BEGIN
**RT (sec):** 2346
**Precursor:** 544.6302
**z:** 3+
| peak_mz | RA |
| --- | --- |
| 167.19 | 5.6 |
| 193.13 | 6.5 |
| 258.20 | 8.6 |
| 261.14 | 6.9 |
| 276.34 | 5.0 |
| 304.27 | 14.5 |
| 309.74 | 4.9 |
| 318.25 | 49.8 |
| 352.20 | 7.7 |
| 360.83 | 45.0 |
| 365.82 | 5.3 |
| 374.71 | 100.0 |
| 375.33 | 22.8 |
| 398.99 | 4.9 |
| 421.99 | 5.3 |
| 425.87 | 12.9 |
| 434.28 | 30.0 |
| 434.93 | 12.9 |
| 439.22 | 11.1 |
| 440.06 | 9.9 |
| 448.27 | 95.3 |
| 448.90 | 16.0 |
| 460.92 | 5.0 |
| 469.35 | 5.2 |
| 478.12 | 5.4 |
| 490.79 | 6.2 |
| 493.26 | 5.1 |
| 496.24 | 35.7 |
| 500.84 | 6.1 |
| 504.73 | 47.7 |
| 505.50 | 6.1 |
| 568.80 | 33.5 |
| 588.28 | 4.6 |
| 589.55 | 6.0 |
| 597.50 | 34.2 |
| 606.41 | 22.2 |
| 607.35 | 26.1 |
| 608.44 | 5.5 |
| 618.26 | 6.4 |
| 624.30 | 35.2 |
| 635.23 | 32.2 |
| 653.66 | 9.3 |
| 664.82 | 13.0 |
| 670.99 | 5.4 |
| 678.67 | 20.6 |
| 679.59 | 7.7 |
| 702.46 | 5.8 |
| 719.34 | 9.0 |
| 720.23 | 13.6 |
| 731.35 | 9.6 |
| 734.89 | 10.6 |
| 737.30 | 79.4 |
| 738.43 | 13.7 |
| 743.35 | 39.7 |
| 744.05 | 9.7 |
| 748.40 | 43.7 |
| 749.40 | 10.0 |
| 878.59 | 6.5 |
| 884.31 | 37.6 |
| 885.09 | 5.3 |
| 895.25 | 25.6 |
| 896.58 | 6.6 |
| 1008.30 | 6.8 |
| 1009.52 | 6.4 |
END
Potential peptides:
- [+57.0215]-HRAVNLFLQGYEK, tentative
- H[+57.0215]RAVNLFLQGYEK, speculative
Same sequence; the site is what is uncertain.
Assignments, assuming the first:
374.71	b6²⁺
448.27	b7²⁺
737.30	y6
318.25	b5²⁺
504.73	b8²⁺
748.40	b6
743.35	b12²⁺
884.31	y7
496.24	y4
624.30	y5
597.50	b10²⁺
568.80	b9²⁺
635.23	b5
607.35	a5 or y5-NH3
895.25	b7
678.67	b11²⁺
738.43	y6 iso1
439.22	y3
749.40	b6 iso1
731.35	b6-NH3
719.34	y12²⁺
258.20	y2-H2O
261.14	b4²⁺
1008.30	b8
618.26	b5-NH3
478.12	y4-H2O
493.26	a4
588.28	b10-H2O²⁺

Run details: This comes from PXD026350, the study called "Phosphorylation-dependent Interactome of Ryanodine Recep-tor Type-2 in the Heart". Species: Mus musculus. Digestion: trypsin. Which instrument and fragmentation? LTQ Orbitrap Discovery and CID. Fragment tolerance: 0.5 m/z.